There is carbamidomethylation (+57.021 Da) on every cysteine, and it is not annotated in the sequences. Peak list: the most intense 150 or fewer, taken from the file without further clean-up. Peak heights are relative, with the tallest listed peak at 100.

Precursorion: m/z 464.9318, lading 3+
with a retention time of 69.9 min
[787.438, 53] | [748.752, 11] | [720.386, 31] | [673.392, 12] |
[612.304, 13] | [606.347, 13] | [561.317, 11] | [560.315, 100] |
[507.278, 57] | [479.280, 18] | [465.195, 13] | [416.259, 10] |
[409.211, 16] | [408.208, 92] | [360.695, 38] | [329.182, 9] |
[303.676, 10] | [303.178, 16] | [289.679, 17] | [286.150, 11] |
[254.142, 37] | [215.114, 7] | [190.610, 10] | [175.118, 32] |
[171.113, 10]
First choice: GRGHVVNIGSIAGR
Confidence in the match: 99%
Modifications: none | Formula: C58H101N23O17 | Calculated mass: 1391.7746 Da | Mass error: -0.7 ppm | Matched intensity: 90% | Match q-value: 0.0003 | Residues the ladder does not order: G1-H4, G9-S10, A12-G13
Interpreted peaks:
- y1, 175.118
- y3, 303.178
- y4, 416.259
- y6, 560.315
- y7, 673.392
- y8, 787.438
- b4, 408.208
- b5, 507.278
- b5++, 254.142
- b6, 606.347
- b6++, 303.676
- b7, 720.386
- b7++, 360.695
- y2-NH3, 215.114
- y3-NH3, 286.150
- a5, 479.280
- internal IG, 171.113
- internal GSIA, 329.182
- b4 isotope, 409.211
- y6 isotope, 561.317

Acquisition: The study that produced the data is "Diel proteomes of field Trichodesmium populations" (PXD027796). Conditions of this sample: organism: Trichodesmium; material: colonies of mixed morphology; setting: open ocean surface, subtropical Atlantic; extract: SDS protein extract, tryptic digest. The protease here was trypsin. Spectrometer: Q Exactive HF.